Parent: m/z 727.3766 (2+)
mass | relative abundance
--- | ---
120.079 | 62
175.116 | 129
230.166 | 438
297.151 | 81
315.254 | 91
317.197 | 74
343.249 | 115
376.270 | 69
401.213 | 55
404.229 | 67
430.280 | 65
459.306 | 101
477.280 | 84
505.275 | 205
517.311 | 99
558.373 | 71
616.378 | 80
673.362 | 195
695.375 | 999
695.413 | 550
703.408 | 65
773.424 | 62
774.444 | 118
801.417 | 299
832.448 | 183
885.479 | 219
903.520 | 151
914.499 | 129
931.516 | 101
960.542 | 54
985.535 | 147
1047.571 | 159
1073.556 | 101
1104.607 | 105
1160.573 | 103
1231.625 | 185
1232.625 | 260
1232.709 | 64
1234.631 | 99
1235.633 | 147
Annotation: y1 +R = 175.116, b1 +[TMT6plex]-S = 317.197, b2 +S = 404.229, b3 +T = 505.275, b5 +PA = 673.362, b6 +Q = 801.417, b7 +L = 914.499, b8 +A = 985.535, y8-CH4SO = 885.479, y10-CH4SO = 1073.556, a3 = 477.280, a6 = 773.424, parent-CH4SO++ = 695.375, int(PAQ) = 297.151, immonium F = 120.079, tag ion = 230.166
Best candidate: [TMT6plex]-SSTPAQLAFM[Oxidation]R
How sure: confident
Modifications: a TMT 6/10/11-plex tag on the N-terminus and oxidation on M10 | Mass error: -14.5 ppm | Matched intensity: 52% | Cleavages seen: 8 of 10 | Source protein: Host cell factor 1 (Hcfc1, Q61191) | Location: 1950-1960 | Measured neutral mass: 1452.739 Da | Residues whose order the peaks leave open: P4-A5, F9-M10
Likely interfering peptide: [TMT6plex]-ISSVSEVM[Oxidation]K[TMT6plex] (2+, m/z 727.41): y1 = 376.270, b2 = 430.280, b3 = 517.311, b4 = 616.378, b5 = 703.408, b6 = 832.448, b7 = 931.516

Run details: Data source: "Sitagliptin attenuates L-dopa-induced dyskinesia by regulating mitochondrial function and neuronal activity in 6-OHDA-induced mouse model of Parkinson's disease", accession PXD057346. Taxon: Mus musculus. Sample details: run type: fraction series; material: striatum; mixed conditions: vehicle + L-dopa and sitagliptin + L-dopa; fraction: fraction 01. Enzyme: trypsin. Which instrument and fragmentation? Orbitrap Exploris 240 and HCD.